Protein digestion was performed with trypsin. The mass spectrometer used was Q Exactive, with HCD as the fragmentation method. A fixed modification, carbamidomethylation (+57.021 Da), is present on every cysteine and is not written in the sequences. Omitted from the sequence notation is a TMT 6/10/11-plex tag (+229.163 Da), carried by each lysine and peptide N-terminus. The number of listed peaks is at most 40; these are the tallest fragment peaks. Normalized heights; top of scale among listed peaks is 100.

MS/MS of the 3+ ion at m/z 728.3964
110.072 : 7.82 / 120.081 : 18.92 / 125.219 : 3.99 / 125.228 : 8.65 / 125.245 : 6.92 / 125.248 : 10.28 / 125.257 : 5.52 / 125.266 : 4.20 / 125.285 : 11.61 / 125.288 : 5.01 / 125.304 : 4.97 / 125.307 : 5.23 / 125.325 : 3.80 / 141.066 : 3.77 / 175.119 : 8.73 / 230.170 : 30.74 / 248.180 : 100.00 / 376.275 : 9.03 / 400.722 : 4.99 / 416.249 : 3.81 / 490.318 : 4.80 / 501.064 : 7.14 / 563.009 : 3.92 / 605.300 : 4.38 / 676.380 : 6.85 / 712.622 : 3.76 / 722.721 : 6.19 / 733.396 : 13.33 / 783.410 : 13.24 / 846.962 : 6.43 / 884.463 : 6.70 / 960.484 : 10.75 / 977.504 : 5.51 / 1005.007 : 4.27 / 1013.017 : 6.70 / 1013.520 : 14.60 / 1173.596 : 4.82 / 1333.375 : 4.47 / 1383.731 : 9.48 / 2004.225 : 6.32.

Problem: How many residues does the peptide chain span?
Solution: It has 18 residues.

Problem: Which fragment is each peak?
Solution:
| m/z | ion |
|---|---|
| 175.119 | y1 |
| 605.300 | y5 |
| 960.484 | y9 |
| 1173.596 | y11 |
| 1383.731 | y13 |
| 884.463 | y17 2+ |
| 416.249 | b1 |
| 400.722 | b5 2+ |
| 676.380 | b11 2+ |
| 733.396 | b12 2+ |
| 846.962 | b14 2+ |
| 783.410 | b5-NH3 |
| 722.721 | prec-NH3 3+ |
| 230.170 | whole tag |

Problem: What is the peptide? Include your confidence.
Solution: WGNGRPLNVGANINSQTR - highly likely

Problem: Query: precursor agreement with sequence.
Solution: Against the calculated m/z of 728.3926, the error is +5.3 ppm.

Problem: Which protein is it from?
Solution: Bifunctional lysine-specific demethylase and histidyl-hydroxylase (riox1, A0A8C4Z8W6), residues 338 to 355.